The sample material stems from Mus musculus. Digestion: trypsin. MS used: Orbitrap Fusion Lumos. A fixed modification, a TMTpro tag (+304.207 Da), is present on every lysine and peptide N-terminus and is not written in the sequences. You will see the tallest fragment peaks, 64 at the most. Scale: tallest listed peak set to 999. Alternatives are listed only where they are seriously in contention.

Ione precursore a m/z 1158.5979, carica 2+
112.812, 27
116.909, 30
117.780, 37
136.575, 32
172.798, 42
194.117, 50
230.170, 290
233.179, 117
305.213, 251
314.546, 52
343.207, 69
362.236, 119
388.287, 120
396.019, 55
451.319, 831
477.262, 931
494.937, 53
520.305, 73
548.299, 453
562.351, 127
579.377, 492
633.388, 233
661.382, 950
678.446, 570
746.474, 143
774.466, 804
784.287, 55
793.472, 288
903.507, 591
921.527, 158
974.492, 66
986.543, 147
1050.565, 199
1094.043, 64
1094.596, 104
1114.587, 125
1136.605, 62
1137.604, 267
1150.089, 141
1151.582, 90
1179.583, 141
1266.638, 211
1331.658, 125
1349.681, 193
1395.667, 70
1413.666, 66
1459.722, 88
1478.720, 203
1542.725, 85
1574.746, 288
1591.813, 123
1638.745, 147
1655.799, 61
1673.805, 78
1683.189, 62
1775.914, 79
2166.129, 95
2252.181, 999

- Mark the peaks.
  y1 +K: 451.32
y2 +Q: 579.38
y3 +V: 678.45
y4 +D: 793.47
y5 +Q: 921.53
y7 +SE: 1137.60
y10 +EM(ox)E: 1542.73
y11 +I: 1655.80
b1 +G: 362.24
b2 +D: 477.26
b3 +A: 548.30
b4 +L: 661.38
b5 +I: 774.47
b6 +E: 903.51
b8 +M(ox)E: 1179.58
b10 +SE: 1395.67
b12 +QD: 1638.75
y2-NH3: 562.35
y9-CH4SO: 1349.68
y10-CH4SO: 1478.72
y11-CH4SO: 1591.81
b7-CH4SO: 986.54
b10-CH4SO: 1331.66
b11-CH4SO: 1459.72
b12-CH4SO: 1574.75
b13-CH4SO: 1673.81
a3: 520.31
a4: 633.39
a5: 746.47
precursor-NH3++: 1150.09
tag ion: 305.21

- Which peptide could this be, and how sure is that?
  GDALIEM(ox)ESEQDVQK
Posterior probability: 0.99

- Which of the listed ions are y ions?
  y1, y2, y3, y4, y5, y7, y10 and y11.

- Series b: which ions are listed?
  b1, b2, b3, b4, b5, b6, b8, b10 and b12.